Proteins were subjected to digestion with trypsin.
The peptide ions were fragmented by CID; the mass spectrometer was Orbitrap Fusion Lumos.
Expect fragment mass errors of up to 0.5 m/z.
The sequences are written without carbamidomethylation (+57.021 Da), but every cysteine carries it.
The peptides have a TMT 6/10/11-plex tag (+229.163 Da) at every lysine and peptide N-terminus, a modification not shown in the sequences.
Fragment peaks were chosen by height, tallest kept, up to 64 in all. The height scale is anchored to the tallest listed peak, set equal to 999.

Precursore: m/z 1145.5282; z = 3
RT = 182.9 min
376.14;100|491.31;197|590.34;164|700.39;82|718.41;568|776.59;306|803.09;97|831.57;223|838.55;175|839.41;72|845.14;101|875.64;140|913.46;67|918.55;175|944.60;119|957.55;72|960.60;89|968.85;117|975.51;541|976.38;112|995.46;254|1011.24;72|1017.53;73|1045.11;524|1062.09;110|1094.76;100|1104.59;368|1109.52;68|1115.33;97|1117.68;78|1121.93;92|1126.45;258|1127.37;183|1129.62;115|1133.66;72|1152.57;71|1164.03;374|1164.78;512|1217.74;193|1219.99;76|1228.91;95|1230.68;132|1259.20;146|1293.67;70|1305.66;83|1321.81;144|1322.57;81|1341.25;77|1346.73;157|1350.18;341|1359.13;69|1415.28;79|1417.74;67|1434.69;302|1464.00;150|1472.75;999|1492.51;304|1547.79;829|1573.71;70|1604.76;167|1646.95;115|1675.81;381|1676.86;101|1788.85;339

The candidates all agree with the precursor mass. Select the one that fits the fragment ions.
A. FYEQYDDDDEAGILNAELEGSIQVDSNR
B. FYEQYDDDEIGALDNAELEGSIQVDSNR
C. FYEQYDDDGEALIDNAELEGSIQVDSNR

B fits best. Counting the matched b and y ions gives 13 for A, 20 for B and 16 for C.

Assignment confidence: secure, 99%
Ion assignments: 376.14 [y3], 491.31 [y4], 590.34 [y5], 700.39 [y6-H2O], 718.41 [y6], 803.09 [b11(2+)], 831.57 [y7], 838.55 [b12(2+)], 918.55 [y8], 944.60 [y18(2+)], 957.55 [y9-H2O], 960.60 [b5], 975.51 [y9], 976.38 [y9+i], 1045.11 [b16(2+)], 1104.59 [y10], 1109.52 [b17(2+)], 1217.74 [y11], 1230.68 [b19(2+)], 1259.20 [b20(2+)], 1293.67 [b21-H2O(2+)], 1305.66 [b8], 1346.73 [y12], 1350.18 [b22-H2O(2+)], 1359.13 [b22(2+)], 1417.74 [y13], 1434.69 [b9], 1464.00 [b24-H2O(2+)], 1472.75 [b24(2+)], 1547.79 [b10], 1573.71 [b26(2+)], 1604.76 [b11], 1646.95 [y15], 1675.81 [b12], 1676.86 [b12+i], 1788.85 [b13]